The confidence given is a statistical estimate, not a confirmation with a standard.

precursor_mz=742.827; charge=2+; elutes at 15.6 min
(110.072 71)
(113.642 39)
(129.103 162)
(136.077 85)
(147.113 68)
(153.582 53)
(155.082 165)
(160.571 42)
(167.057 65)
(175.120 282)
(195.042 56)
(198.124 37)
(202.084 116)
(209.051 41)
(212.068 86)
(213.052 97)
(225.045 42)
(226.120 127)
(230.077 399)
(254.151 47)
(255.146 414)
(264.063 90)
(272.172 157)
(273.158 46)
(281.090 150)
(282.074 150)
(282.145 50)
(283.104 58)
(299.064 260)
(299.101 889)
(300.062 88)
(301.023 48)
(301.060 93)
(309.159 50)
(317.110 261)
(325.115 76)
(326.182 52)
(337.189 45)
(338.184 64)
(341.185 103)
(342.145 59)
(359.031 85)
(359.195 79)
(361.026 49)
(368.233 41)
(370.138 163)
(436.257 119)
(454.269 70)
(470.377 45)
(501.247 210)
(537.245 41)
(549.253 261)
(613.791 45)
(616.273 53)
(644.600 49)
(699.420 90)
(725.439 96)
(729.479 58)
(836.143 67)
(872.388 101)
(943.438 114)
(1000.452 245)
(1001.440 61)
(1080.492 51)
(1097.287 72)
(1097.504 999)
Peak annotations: 175.120 -> y1+; 338.184 -> y2+; 501.247 -> y3+; 616.273 -> y4+; 872.388 -> y6+; 943.438 -> y7+; 1000.452 -> y8+; 1097.504 -> y9+; 549.253 -> y9++; 230.077 -> b2+; 317.110 -> b3+; 212.068 -> b2-H2O+; 213.052 -> b2-NH3+; 299.101 -> b3-H2O+; 370.138 -> b4-H2O+; 202.084 -> a2+; 155.082 -> int PG; 226.120 -> int APG; 136.077 -> imm Y
Peptide call: DNSAPGAQQDYYR 99%
Modified residues: none; Molecular formula: C62H89N19O24; Theoretical neutral mass: 1483.6328 Da; Intensity explained: 55%; Species: Nitrospira moscoviensis; Observed mass: 1483.639 Da; Stretches of unproven order: D1-N2

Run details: Organism(s): Nitrospira moscoviensis. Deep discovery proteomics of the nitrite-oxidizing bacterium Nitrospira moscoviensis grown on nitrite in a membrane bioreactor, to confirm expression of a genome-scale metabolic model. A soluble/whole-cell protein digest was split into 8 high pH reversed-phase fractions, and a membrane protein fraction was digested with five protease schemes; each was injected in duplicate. Recorded for this sample: strain: M-1; genome: NZ_CP011801.1; material: cells; medium: NOB mineral salts medium with nitrite; setting: membrane bioreactor, steady state; extract: membrane protein fraction (DDM solubilised). The digest was prepared with trypsin. Acquisition instrument: Q Exactive.